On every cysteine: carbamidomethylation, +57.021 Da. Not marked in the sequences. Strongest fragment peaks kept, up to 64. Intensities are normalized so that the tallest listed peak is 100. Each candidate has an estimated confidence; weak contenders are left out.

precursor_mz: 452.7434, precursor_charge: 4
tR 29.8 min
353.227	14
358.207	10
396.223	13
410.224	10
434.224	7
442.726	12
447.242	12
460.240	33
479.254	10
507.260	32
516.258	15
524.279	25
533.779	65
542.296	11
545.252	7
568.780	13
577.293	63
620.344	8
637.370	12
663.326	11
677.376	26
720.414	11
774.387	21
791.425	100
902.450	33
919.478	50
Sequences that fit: {"EKIGNLSFQNYRPNK": "99%"}
Modified residues: none; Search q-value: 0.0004; Residues whose order the peaks leave open: E1-N5, Y11-R12, P13-K15
Peak labels: 358.207 y3 | 460.240 y7++ | 524.279 b5-H2O | 533.779 y8++ | 542.296 b5 | 568.780 y9-NH3++ | 577.293 y9++ | 637.370 b6-H2O | 677.376 y5 | 791.425 y6 | 902.450 y7-NH3 | 919.478 y7

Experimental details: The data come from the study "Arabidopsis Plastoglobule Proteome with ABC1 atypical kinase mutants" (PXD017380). Source organism: Arabidopsis thaliana. Experimental condition: strain: Col-0; time: 2.5 weeks growth; medium: soil, 16 hour photoperiod. The enzyme used for digestion was trypsin. Data were collected on Q Exactive.